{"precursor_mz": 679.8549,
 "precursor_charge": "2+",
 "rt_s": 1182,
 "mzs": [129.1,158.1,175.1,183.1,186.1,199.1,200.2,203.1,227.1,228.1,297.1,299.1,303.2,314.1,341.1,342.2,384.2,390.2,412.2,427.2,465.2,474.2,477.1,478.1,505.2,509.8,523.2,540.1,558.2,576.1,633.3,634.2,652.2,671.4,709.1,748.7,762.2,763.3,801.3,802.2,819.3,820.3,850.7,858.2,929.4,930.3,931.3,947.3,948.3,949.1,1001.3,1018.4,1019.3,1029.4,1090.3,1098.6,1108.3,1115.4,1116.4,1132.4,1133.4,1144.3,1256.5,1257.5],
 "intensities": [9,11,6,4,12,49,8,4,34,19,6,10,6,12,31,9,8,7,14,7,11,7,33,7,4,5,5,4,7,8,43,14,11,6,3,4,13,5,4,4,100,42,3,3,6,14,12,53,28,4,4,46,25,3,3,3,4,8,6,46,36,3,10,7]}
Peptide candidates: {"LLNAQGEGVSSQR": 0.99}
Mods: none; Calculated mass: 1357.6950 Da; Precursor mass error: +0.2 ppm; Explained intensity: 79%; Cleavages seen: 11 of 12; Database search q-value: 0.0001; Protein: Protein transport protein Sec31A (XELAEV_18037117mg, A0A974CBZ2); Position in protein: 785-797; Organism: Xenopus laevis; Stretches of unproven order: none
Peak identities: 175.1 = y1, 303.2 = y2, 390.2 = y3, 477.1 = y4, 576.1 = y5, 633.3 = y6, 762.2 = y7, 819.3 = y8, 947.3 = y9, 474.2 = y9^2+, 1018.4 = y10, 509.8 = y10^2+, 1132.4 = y11, 227.1 = b2, 341.1 = b3, 412.2 = b4, 540.1 = b5, 558.2 = y5-H2O, 801.3 = y8-H2O, 929.4 = y9-H2O, 930.3 = y9-NH3, 465.2 = y9-H2O^2+, 1001.3 = y10-NH3, 1115.4 = y11-NH3, 523.2 = b5-NH3, 199.1 = a2, 384.2 = a4, 478.1 = y4 isotope, 634.2 = y6 isotope, 763.3 = y7 isotope, 820.3 = y8 isotope, 948.3 = y9 isotope, 1019.3 = y10 isotope, 1116.4 = y11-NH3 isotope, 1133.4 = y11 isotope

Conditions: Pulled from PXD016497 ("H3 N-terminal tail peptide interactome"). The sample originates from Xenopus laevis. Sample details: material: egg extract; extract: biotinylated H3.3 N-terminal tail peptide pull-down, streptavidin beads. The digest was prepared with trypsin. Mass spectrometer Orbitrap Fusion, fragmentation HCD. Fragment masses are of low resolution, good to about 0.5 m/z.